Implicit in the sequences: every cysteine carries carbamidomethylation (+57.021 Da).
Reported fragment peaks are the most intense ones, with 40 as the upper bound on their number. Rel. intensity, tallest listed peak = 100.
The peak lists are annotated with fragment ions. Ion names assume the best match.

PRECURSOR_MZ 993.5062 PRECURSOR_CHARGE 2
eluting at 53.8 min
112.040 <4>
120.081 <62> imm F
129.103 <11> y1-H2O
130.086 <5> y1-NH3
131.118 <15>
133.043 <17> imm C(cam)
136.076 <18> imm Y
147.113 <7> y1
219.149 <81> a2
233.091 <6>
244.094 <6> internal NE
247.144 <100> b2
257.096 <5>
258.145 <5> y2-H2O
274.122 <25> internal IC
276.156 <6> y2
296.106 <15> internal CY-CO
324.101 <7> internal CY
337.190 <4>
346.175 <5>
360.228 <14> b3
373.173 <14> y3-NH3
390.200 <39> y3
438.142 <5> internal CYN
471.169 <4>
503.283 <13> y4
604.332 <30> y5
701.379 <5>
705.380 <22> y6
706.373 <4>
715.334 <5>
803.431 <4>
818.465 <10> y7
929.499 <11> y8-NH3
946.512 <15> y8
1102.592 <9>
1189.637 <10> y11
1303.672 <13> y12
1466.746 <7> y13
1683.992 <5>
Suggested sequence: FVICYNSGVQLTTINEK
Confidence: secure
Alternatives: none found
Chemical formula: C88H140N22O28S
Explained intensity: 88%
Backbone bonds with an ion: 13 of 16
Source protein: SirA family protein (TPE_1194, S6A8E5)
Position in protein: 131-147
Observed mass: 1984.998 Da
Order not fixed by the main ion series: F1-V2, S7-V9

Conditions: Experimental condition: organism: Treponema pedis; material: cell pellet. Enzyme: trypsin. Mass spectrometer used: Q Exactive.